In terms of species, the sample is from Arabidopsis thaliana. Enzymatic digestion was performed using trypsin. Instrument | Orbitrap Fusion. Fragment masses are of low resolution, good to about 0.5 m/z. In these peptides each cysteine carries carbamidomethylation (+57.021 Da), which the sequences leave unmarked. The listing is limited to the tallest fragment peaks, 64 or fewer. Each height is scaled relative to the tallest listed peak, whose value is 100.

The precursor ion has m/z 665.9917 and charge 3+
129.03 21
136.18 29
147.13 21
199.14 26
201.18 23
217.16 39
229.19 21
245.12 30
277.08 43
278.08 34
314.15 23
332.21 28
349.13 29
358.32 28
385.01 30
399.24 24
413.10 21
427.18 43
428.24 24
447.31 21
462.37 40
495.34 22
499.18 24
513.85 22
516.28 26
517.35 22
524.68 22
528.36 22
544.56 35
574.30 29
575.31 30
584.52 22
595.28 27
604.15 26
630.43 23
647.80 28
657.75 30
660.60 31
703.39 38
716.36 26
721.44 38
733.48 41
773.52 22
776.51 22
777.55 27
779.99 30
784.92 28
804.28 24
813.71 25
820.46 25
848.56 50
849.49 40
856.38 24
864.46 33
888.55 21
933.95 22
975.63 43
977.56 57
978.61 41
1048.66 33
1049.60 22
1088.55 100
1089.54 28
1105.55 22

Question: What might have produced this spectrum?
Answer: ESDIFEVAQEDGTILAMK - almost certain

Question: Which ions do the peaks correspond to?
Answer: 147.13: y1 | 199.14: b2-H2O | 217.16: b2 | 314.15: b3-H2O | 332.21: b3 | 349.13: y3 | 462.37: y4 | 574.30: b5-H2O | 721.44: b6 | 733.48: y7 | 776.51: y14(2+) | 820.46: b7 | 848.56: y8 | 933.95: y17(2+) | 977.56: y9 | 978.61: y9 13C | 1105.55: y10

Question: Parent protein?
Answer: Serine/threonine-protein kinase RIO2 (AT9943_LOCUS13319, A0A7G2EQ83), residues 104 to 121 (other genes whose proteins hold it: 4).

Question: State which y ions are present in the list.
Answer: y1, y3, y4, y7, y8, y9, y10, y14 and y17.